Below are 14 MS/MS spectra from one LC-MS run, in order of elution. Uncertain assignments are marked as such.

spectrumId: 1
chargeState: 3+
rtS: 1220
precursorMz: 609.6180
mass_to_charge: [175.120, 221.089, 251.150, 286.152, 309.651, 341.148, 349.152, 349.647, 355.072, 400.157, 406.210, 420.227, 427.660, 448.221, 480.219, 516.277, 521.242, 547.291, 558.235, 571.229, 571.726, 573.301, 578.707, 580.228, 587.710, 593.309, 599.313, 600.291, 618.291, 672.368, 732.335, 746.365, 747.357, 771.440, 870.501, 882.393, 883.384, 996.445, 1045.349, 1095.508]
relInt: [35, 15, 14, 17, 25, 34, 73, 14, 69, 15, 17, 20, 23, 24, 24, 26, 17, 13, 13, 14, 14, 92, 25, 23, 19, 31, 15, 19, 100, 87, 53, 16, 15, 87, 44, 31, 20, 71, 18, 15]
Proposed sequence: LNDHISSDNVNPDQMK
Probability: 0.99
Elemental formula: C74H119N23O29S; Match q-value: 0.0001
Peaks accounted for: 618.291 y5+ | 996.445 b9+ | 732.335 y6+ | 341.148 int. PDQ | 593.309 b5+ | 882.393 b8+ | 309.651 y5++ | 480.219 b4+ | 600.291 y5-H2O+ | 406.210 y3+ | 521.242 y4+ | 1095.508 b10+

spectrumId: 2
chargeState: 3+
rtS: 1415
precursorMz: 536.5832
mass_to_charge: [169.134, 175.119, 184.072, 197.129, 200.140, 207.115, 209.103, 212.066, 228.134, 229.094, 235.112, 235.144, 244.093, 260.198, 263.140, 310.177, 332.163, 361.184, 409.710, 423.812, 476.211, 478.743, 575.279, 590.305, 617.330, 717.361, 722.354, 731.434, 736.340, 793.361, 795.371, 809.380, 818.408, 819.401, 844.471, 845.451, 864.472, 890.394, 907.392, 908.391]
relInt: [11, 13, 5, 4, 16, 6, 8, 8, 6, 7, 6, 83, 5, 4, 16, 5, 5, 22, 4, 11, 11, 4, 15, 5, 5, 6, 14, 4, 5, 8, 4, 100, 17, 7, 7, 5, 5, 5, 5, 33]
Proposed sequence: NNNYFHPMSDQIK
Probability: 0.90
Elemental formula: C70H102N20O22S; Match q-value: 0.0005
Peaks accounted for: 361.184 y6++ | 818.408 y7+ | 212.066 b2-NH3+ | 229.094 b2+ | 590.305 y5+ | 260.198 y2+ | 409.710 y7++

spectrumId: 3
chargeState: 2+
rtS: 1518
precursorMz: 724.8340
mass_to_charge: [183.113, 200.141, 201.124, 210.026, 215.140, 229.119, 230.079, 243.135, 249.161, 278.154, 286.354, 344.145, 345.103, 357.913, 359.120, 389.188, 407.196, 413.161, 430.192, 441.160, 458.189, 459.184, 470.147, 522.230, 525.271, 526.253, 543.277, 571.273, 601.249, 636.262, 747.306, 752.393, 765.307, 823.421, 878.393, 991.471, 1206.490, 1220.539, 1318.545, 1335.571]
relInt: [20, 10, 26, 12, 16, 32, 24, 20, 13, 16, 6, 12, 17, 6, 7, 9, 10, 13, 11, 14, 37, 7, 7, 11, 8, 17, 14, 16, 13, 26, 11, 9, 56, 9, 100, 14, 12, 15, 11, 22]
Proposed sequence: IDDNIIENDEMK
Probability: 0.99
Elemental formula: C59H97N15O25S; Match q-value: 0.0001
Peaks accounted for: 878.393 y7+ | 765.307 y6+ | 458.189 b4+ | 229.119 b2+ | 636.262 y5+ | 201.124 a2+ | 230.079 int. DN | 1335.571 y11+ | 243.135 int. IE | 345.103 int. DDN | 278.154 y2+ | 571.273 b5+ | 215.140 int. IE-CO | 1220.539 y10+ | 991.471 y8+ | 543.277 a5+ | 441.160 b4-NH3+ | 344.145 b3+ | 747.306 y6-H2O+ | 1318.545 y11-NH3+ | 430.192 a4+ | 522.230 y4+ | 407.196 y3+ | 389.188 y3-H2O+ | 359.120 int. END

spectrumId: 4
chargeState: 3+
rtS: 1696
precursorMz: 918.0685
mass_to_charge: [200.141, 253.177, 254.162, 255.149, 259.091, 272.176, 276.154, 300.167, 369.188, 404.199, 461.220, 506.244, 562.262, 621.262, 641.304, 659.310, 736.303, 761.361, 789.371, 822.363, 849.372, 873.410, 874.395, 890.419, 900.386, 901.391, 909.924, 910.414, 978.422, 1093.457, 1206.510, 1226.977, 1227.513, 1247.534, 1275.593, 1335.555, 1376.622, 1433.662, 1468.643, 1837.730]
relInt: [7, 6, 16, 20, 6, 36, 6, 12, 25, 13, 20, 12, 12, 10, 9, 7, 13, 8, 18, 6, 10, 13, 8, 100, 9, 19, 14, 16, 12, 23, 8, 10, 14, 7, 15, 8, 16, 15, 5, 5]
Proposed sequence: WLTEEEKDQEEEIDELDDTEEK
Probability: 0.90
Elemental formula: C115H174N26O52; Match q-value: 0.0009
Peaks accounted for: 272.176 a2+ | 1093.457 y9+ | 736.303 y6+ | 506.244 y4+ | 978.422 y8+ | 300.167 b2+ | 621.262 y5+ | 849.372 y7+ | 641.304 b5-H2O+ | 1335.555 y11+ | 659.310 b5+ | 276.154 y2+

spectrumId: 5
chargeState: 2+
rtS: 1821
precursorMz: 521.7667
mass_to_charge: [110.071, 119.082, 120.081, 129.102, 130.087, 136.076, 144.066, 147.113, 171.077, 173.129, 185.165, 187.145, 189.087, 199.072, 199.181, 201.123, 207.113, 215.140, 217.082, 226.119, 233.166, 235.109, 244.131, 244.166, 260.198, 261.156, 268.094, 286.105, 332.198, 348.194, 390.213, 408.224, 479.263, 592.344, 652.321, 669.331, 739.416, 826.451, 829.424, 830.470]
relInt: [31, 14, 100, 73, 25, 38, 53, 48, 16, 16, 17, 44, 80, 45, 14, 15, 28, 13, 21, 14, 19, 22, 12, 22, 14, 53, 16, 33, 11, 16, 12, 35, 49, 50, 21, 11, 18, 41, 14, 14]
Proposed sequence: DTSFLAFNK
Probability: 0.99
Elemental formula: C48H71N11O15; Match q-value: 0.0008
Peaks accounted for: 120.081 immonium F | 189.087 a2+ | 129.102 y1-H2O+ | 261.156 y2+ | 592.344 y5+ | 479.263 y4+ | 147.113 y1+ | 199.072 b2-H2O+ | 826.451 y7+ | 408.224 y3+ | 286.105 b3-H2O+ | 207.113 int. SF-CO | 130.087 y1-NH3+ | 235.109 int. SF | 217.082 b2+ | 739.416 y6+ | 348.194 int. SFL | 244.131 y2-NH3+ | 390.213 y3-H2O+ | 332.198 int. FLA

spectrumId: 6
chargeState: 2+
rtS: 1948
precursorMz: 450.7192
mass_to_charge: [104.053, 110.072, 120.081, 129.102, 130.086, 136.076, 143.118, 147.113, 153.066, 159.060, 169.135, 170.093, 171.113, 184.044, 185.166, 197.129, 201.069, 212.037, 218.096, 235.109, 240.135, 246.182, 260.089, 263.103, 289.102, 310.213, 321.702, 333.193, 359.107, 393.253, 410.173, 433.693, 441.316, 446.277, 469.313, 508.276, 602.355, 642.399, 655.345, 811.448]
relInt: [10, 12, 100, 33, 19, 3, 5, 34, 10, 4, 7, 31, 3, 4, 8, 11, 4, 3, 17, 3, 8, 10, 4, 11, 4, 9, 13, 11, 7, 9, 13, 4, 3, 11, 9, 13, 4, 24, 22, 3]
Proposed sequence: NMFDFVK
Probability: 0.99
Elemental formula: C42H61N9O11S; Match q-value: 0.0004
Peaks accounted for: 120.081 immonium F | 147.113 y1+ | 129.102 y1-H2O+ | 655.345 y5+ | 130.086 y1-NH3+ | 218.096 a2+ | 508.276 y4+ | 410.173 int. FDF | 263.103 int. FD | 246.182 y2+ | 104.053 immonium M | 393.253 y3+ | 235.109 int. FD-CO

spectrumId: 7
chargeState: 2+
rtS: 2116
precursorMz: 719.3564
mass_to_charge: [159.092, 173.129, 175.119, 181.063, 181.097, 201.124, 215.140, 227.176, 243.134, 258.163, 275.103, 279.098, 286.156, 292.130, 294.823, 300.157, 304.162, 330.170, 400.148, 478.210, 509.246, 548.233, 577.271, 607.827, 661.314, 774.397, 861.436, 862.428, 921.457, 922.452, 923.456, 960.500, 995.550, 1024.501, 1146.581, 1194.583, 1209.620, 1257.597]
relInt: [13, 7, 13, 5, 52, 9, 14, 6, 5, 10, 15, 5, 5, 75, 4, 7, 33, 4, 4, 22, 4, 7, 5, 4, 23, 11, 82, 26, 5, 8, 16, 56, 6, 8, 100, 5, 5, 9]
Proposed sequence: YQWVSILEDER
Probability: 0.99
Elemental formula: C65H96N16O21; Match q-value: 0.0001
Peaks accounted for: 1146.581 y9+ | 861.436 y7+ | 292.130 b2+ | 960.500 y8+ | 304.162 y2+ | 661.314 y5+ | 478.210 b3+ | 275.103 b2-NH3+ | 215.140 int. LE-CO | 159.092 immonium W | 175.119 y1+ | 774.397 y6+ | 201.124 int. SI | 173.129 int. SI-CO | 548.233 y4+ | 227.176 int. IL | 243.134 int. LE | 286.156 int. WV | 577.271 b4+

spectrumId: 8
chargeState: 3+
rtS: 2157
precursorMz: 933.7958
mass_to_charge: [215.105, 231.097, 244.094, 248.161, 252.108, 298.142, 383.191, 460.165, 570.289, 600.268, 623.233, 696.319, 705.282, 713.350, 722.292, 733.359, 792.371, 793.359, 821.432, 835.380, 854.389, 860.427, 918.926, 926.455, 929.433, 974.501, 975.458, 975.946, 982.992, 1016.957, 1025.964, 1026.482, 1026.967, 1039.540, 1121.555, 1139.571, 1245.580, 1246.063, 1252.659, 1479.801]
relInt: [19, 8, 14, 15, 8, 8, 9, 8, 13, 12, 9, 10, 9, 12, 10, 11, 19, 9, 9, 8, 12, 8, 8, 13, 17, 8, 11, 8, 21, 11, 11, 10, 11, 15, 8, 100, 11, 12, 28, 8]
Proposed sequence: VDTENYILNEENILPLHTNDDVTK
Probability: 0.90
Elemental formula: C121H191N31O45; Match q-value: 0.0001
Peaks accounted for: 1139.571 y10+ | 1252.659 y11+ | 982.992 y17++ | 215.105 b2+ | 792.371 y7+ | 929.433 y8+ | 248.161 y2+ | 1039.540 y18++ | 244.094 int. EN | 570.289 y10++ | 926.455 y16++ | 722.292 b6+ | 705.282 b6-NH3+ | 1121.555 y10-H2O+ | 298.142 b3-H2O+ | 860.427 y15-H2O++ | 835.380 b7+ | 460.165 int. DTEN | 1479.801 y13+ | 231.097 int. TE | 974.501 y17-NH3++

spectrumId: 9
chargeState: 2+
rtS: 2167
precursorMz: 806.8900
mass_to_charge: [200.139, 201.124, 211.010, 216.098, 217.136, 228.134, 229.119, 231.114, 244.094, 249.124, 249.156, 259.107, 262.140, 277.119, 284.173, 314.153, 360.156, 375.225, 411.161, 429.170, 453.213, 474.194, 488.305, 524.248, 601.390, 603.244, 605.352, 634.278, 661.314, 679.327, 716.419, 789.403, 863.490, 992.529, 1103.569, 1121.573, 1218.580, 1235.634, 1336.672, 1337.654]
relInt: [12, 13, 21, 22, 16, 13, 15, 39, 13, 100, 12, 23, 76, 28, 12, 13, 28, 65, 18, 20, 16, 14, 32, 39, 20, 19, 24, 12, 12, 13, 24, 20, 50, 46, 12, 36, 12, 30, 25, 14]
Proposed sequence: EFTNEEFDLIIDK
Probability: 0.99
Elemental formula: C73H109N15O26; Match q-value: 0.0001
Peaks accounted for: 249.124 a2+ | 262.140 y2+ | 375.225 y3+ | 863.490 y7+ | 992.529 y8+ | 1121.573 y9+ | 488.305 y4+ | 277.119 b2+ | 360.156 b3-H2O+ | 1336.672 y11+ | 716.419 y6+ | 259.107 b2-H2O+ | 216.098 int. TN | 601.390 y5+ | 603.244 b5-H2O+ | 229.119 int. DL | 474.194 b4-H2O+ | 201.124 int. DL-CO | 244.094 int. NE | 1103.569 y9-H2O+ | 1218.580 y10-NH3+

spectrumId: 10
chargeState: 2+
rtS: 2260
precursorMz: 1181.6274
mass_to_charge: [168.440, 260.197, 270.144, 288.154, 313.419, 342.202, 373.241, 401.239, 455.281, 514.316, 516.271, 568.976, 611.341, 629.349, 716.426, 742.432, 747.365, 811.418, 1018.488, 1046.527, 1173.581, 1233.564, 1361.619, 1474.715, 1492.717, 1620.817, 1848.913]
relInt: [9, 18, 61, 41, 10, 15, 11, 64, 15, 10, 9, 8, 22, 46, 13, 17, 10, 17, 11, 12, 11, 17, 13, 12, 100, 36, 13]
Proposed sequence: SSLIIDIKPYGENTDLDEVLK
Probability: 0.90
Elemental formula: C105H172N24O37; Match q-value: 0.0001
Peaks accounted for: 1492.717 y13+ | 401.239 b4+ | 270.144 b3-H2O+ | 629.349 b6+ | 288.154 b3+ | 1620.817 y14+ | 611.341 b6-H2O+ | 260.197 y2+ | 742.432 b7+ | 342.202 int. IID | 716.426 y6+ | 1848.913 y16+ | 1474.715 y13-H2O+ | 1046.527 y9+ | 373.241 a4+ | 514.316 b5+

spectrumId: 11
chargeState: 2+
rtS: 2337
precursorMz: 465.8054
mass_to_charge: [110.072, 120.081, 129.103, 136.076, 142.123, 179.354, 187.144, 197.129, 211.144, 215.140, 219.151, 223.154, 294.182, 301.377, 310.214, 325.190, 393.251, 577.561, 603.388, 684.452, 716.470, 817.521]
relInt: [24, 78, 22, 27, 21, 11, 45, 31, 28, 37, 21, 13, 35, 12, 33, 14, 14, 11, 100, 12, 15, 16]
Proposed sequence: LTIPLVFK
Probability: 0.99
Elemental formula: C47H79N9O10; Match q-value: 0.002
Peaks accounted for: 603.388 y5+ | 120.081 immonium F | 187.144 a2+ | 215.140 b2+ | 294.182 y2+ | 310.214 b3-H2O+ | 197.129 b2-H2O+ | 211.144 int. IP | 129.103 y1-H2O+ | 817.521 y7+ | 716.470 y6+ | 393.251 y3+

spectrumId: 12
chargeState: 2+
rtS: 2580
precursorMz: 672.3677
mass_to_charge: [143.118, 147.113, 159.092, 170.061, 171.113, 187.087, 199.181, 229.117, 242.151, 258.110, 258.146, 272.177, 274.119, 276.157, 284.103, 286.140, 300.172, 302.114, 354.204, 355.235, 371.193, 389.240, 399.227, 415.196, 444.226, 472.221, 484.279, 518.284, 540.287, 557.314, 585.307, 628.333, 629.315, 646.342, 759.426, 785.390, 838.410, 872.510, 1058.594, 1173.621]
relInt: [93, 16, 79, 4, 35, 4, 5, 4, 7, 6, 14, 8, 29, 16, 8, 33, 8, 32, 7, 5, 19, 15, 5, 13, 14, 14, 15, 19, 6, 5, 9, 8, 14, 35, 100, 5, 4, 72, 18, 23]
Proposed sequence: GLDWLLQEIEK
Probability: 0.99
Elemental formula: C62H98N14O19; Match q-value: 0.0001
Peaks accounted for: 759.426 y6+ | 143.118 a2+ | 159.092 immonium W | 872.510 y7+ | 171.113 b2+ | 646.342 y5+ | 286.140 b3+ | 302.114 int. DW | 274.119 int. DW-CO | 1173.621 y9+ | 518.284 y4+ | 371.193 int. LQE | 1058.594 y8+ | 276.157 y2+ | 147.113 y1+ | 484.279 int. LLQE | 389.240 y3+ | 444.226 a4+ | 472.221 b4+ | 258.146 a3+ | 629.315 y5-NH3+ | 415.196 int. LDW | 585.307 b5+ | 272.177 int. WL-CO | 300.172 int. WL | 628.333 y5-H2O+ | 242.151 int. LQ | 258.110 int. QE | 355.235 int. LLQ | 557.314 a5+ | 229.117 int. LD

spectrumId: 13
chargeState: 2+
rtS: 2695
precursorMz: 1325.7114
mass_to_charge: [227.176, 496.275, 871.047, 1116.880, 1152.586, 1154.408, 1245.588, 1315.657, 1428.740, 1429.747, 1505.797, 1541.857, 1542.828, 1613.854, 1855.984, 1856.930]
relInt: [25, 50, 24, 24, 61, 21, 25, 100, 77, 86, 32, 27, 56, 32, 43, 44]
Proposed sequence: LILNNNINEAIIYSQQELASYVK
Probability: 0.60
Peaks accounted for: 1315.657 y11+ | 1429.747 y12+ iso1 | 1428.740 y12+ | 1152.586 y10+ | 496.275 y4+ | 227.176 b2+

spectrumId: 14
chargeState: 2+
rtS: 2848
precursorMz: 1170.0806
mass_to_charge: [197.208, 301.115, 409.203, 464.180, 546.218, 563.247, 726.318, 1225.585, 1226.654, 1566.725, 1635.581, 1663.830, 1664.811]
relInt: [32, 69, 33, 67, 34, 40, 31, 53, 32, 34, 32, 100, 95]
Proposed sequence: DGQYVLPNNIGDITIWMFDK
Probability: 0.90
Elemental formula: C107H159N25O32S; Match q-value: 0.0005
Peaks accounted for: 1663.830 y14+ | 301.115 b3+ | 464.180 b4+ | 1225.585 y10+ | 563.247 b5+ | 546.218 b5-NH3+ | 409.203 y3+ | 726.318 y5+

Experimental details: Digestion protease: trypsin. The technique used to fragment the peptides was HCD.